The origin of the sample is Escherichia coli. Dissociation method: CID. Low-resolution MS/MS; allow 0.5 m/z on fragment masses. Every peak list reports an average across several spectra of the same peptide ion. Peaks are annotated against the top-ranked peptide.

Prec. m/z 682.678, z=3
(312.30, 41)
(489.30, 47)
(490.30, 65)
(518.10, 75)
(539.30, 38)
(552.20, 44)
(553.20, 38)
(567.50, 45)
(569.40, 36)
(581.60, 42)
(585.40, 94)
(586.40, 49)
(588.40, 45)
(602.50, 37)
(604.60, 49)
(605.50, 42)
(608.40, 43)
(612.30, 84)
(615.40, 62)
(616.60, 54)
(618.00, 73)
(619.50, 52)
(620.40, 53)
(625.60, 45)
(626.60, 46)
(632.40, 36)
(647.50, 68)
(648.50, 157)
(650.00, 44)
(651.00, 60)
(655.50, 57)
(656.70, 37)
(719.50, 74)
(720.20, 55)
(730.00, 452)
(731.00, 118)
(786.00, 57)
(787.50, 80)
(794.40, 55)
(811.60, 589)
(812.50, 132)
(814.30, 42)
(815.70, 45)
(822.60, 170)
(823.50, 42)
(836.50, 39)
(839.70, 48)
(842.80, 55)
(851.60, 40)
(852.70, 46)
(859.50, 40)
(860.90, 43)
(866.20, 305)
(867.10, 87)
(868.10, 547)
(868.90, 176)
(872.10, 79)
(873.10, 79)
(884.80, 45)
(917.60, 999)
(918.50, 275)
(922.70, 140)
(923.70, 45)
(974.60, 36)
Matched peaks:
* 539.30 = y9^2+
* 648.50 = y11^2+
* 730.00 = y12^2+
* 811.60 = y13^2+
* 868.10 = y14^2+
* 917.60 = y15^2+
* 612.30 = y15^3+
* 312.30 = b3
* 588.40 = b5
ID: VLVLYYSMYGHIETMAR - 99%
Chemical formula: C94H144N22O25S2 | Calculated mass: 2045.0114 Da | Share of listed intensity explained: 43% | Protein's organism: Escherichia coli | Order not fixed by the main ion series: V1-L2, S7-M8, Y9-R17